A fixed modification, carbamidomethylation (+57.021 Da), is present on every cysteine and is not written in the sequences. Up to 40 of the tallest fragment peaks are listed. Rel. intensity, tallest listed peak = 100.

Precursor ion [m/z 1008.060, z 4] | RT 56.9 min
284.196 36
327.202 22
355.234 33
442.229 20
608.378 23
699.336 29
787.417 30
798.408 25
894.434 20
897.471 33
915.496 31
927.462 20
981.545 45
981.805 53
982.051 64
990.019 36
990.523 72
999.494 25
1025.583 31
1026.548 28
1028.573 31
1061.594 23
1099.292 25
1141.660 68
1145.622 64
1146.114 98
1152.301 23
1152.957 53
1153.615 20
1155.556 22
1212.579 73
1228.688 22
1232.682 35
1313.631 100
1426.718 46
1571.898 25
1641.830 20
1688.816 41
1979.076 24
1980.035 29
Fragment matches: no assignments
Peptide matches: no reliable match

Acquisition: The biological source of the sample is Homo sapiens. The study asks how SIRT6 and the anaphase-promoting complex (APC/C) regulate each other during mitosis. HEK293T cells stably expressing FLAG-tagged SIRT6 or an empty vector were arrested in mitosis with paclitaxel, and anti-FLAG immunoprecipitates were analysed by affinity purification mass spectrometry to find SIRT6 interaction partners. Sample conditions: strain: HEK293T; material: cells; treatment: paclitaxel (mitotic arrest); time: mitosis; medium: DMEM with 10% fetal bovine serum; extract: anti-FLAG immunoprecipitation, in-gel digest. Protease: trypsin. The measurements used Q Exactive HF as the mass spectrometer and HCD for fragmentation.